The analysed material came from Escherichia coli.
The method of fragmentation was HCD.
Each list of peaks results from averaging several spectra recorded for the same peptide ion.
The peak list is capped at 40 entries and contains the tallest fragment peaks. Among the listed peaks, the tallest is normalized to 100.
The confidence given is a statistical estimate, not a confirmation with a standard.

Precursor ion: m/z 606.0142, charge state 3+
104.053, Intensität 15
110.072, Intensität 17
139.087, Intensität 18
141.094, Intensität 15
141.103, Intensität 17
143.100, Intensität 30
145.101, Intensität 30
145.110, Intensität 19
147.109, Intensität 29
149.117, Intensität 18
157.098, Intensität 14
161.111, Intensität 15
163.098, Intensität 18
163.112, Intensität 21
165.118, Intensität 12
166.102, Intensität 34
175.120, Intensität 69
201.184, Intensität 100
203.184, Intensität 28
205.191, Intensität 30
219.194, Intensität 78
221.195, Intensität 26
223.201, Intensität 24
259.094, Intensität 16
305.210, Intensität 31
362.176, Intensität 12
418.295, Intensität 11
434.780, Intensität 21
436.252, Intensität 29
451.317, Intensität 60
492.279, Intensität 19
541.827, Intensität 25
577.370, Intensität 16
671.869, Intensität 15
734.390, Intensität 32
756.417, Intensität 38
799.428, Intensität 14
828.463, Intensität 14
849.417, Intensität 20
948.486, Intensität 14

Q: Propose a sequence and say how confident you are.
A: (+304.21)-MK(+304.21)VDEMVTVR
Confidence: firm

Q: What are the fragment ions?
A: 175.12 (y_1) | 734.39 (y_6) | 849.42 (y_7) | 948.49 (y_8) | 436.25 (b_1) | 434.78 (b_2^2+) | 541.83 (b_4^2+) | 671.87 (b_6^2+) | 104.05 (imm(M)) | 305.21 (whole tag)

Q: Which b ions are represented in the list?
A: b1, b2, b4 and b6.

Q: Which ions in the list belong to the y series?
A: y1, y6, y7 and y8.